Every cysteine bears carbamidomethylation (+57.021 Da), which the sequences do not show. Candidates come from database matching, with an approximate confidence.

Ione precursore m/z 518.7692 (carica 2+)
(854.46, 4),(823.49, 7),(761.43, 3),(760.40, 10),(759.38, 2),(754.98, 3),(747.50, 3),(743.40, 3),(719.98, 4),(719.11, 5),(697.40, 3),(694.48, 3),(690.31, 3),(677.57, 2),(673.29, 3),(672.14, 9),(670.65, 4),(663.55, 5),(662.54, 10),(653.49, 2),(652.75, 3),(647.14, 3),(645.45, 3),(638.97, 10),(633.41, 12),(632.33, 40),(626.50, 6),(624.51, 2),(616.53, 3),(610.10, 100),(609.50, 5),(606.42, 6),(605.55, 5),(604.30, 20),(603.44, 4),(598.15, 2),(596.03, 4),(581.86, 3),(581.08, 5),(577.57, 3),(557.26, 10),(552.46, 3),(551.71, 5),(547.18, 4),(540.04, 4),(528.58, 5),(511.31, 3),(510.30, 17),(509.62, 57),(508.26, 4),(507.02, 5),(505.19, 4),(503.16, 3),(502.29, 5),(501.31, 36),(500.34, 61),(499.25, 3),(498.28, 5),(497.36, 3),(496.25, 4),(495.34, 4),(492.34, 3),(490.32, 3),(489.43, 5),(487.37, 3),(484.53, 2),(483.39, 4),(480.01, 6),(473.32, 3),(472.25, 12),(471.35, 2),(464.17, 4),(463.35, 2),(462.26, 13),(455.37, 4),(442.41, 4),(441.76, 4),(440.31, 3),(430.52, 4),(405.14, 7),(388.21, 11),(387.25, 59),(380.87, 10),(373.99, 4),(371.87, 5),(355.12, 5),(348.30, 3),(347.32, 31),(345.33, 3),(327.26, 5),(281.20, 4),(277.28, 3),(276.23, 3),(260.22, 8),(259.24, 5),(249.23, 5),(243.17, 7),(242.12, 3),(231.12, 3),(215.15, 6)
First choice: YIQNLEEK
Confidence in the match: 0.40
Lower-ranked matches: EFQLGDSLK, 0.20
The fragments do not clearly separate these candidates.
Neutral mass: 1035.524 Da
Peaks accounted for under the best match:
249.23  a(2)+
276.23  y(2)+
380.87  y(6)++
387.25  b(3)-H2O+
509.62  precursor-H2O++
604.30  a(5)+
632.33  y(5)+
633.41  y(5)+ iso1
760.40  y(6)+

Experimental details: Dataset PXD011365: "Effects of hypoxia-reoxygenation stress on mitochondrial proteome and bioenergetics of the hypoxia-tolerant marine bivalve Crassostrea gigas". The sample is from Magallana gigas. Recorded for this sample: material: gill mitochondria; extract: phosphoprotein-enriched mitochondrial proteins. Protease for the digest: trypsin. Fragments were measured at unit resolution, so match them within 0.5 m/z.